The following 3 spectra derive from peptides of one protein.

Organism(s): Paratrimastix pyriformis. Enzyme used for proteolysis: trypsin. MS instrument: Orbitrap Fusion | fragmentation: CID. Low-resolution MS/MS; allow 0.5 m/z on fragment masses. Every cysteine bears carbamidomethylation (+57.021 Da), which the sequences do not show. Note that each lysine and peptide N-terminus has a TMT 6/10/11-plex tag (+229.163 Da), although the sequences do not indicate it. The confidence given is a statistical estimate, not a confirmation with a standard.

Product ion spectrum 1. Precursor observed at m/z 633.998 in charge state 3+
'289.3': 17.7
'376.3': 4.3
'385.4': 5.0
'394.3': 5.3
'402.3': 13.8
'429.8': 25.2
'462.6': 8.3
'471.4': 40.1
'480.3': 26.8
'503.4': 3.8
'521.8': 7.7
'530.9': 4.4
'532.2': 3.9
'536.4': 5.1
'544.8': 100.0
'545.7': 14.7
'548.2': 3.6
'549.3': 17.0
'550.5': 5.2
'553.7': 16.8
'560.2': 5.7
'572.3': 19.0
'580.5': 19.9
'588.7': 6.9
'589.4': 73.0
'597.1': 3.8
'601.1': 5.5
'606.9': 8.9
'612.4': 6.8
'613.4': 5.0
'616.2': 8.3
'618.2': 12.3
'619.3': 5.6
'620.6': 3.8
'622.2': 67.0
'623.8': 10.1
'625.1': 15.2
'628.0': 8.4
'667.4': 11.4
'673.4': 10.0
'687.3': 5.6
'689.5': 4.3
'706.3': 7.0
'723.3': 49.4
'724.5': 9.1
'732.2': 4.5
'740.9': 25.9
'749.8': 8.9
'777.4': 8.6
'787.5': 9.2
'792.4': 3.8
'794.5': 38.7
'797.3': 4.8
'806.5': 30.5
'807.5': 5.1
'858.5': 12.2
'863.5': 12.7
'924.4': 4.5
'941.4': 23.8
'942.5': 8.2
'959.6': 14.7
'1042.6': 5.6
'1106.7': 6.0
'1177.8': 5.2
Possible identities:
1) SVSGLNATFASSM[+15.9949]INR | 99%
What each peak is: 402.3: y(3); 549.3: y(4); 723.3: y(6); 794.5: y(7); 941.4: y(8); 471.4: y(8)(2+); 1042.6: y(9); 521.8: y(9)(2+); 792.4: y(15)(2+); 503.4: b(3); 560.2: b(4); 673.4: b(5); 787.5: b(6); 858.5: b(7); 429.8: b(7)(2+); 959.6: b(8); 480.3: b(8)(2+); 1106.7: b(9); 553.7: b(9)(2+); 1177.8: b(10); 589.4: b(10)(2+); 749.8: b(13)(2+); 806.5: b(14)(2+); 863.5: b(15)(2+); 706.3: y(6)-NH3; 777.4: y(7)-NH3; 544.8: b(9)-H2O(2+); 580.5: b(10)-H2O(2+); 667.4: b(12)-H2O(2+); 740.9: b(13)-H2O(2+); 289.3: y(2) or a(1); 628.0: p-H2O(3+); 550.5: y(4) iso1; 724.5: y(6) iso1; 942.5: y(8) iso1

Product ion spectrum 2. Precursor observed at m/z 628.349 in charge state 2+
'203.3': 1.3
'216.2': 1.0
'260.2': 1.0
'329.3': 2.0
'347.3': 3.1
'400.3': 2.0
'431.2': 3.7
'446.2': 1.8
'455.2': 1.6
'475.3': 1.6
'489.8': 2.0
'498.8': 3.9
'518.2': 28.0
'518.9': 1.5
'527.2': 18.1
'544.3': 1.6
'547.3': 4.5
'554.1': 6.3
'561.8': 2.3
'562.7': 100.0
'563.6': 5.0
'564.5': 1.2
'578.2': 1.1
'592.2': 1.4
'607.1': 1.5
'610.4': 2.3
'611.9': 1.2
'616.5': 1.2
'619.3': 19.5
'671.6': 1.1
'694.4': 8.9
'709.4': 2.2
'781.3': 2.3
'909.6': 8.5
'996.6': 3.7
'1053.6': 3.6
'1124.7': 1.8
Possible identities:
1) VAFFSQSGAL | 99%
What each peak is: 260.2: y(3); 347.3: y(4); 709.4: y(7); 329.3: b(1); 400.3: b(2); 547.3: b(3); 694.4: b(4); 781.3: b(5); 909.6: b(6); 996.6: b(7); 1053.6: b(8); 544.3: y(6)-H2O; 619.3: p-H2O(2+)

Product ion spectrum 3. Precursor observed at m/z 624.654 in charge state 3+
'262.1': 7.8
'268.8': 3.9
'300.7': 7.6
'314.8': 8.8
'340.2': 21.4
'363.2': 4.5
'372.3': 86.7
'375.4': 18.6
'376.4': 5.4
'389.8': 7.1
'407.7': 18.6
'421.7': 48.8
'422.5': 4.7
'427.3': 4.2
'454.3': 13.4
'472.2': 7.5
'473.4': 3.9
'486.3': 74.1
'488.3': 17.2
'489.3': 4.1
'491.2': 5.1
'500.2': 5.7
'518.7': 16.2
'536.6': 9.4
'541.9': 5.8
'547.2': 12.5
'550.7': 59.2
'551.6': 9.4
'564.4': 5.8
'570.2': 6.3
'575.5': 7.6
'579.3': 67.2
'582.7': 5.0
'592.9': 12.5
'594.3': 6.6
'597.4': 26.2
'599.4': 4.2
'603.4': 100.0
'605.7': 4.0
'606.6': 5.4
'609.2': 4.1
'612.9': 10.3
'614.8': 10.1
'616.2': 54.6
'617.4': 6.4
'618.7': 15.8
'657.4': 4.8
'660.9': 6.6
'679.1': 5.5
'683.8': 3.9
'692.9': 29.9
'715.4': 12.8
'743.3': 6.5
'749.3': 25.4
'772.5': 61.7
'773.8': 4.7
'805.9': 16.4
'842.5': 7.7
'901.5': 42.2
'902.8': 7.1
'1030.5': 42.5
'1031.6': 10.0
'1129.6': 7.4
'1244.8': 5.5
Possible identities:
1) M[+15.9949]GGHDVEEGVQILSR | 99%
What each peak is: 262.1: y(2); 375.4: y(3); 488.3: y(4); 616.2: y(5); 715.4: y(6); 772.5: y(7); 901.5: y(8); 1030.5: y(9); 1129.6: y(10); 1244.8: y(11); 491.2: b(3); 314.8: b(4)(2+); 743.3: b(5); 372.3: b(5)(2+); 842.5: b(6); 421.7: b(6)(2+); 486.3: b(7)(2+); 550.7: b(8)(2+); 579.3: b(9)(2+); 692.9: b(11)(2+); 749.3: b(12)(2+); 805.9: b(13)(2+); 599.4: y(5)-NH3; 618.7: p-H2O(3+); 376.4: y(3) iso1; 489.3: y(4) iso1; 1031.6: y(9) iso1

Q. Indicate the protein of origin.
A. Acetyl-CoA synthetase (PAPYR_1269, A0ABQ8UX06).

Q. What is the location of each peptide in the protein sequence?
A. SVSGLNATFASSMINR (270-285), VAFFSQSGAL (288-297), MGGHDVEEGVQILSR (547-561).

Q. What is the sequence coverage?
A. Of 862 residues, they cover 41 (5%).